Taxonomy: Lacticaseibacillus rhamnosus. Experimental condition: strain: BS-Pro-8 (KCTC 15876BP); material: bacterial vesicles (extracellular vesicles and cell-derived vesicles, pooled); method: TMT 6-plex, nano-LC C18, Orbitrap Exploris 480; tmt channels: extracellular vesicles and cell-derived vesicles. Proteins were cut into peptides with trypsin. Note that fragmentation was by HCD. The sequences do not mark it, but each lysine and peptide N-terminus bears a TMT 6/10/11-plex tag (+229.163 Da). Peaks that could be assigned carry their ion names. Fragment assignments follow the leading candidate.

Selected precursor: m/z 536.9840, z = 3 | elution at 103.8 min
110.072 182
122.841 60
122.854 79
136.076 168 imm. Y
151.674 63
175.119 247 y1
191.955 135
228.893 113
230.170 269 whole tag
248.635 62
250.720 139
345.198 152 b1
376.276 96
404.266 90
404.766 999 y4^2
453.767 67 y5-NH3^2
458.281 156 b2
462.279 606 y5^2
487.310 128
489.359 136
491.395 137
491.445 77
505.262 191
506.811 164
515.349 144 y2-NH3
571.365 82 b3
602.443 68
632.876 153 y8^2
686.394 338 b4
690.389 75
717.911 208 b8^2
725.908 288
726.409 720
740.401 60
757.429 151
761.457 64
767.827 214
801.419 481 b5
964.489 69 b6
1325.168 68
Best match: DLIDDYIKR
P(correct): 0.99
Theoretical neutral mass: 1607.9289 Da; Intensity explained: 54%; Bond coverage: 7 of 8; From protein: ATP synthase subunit b (atpF, A0AAP8J2Y5); Residues whose order the peaks leave open: I7-K8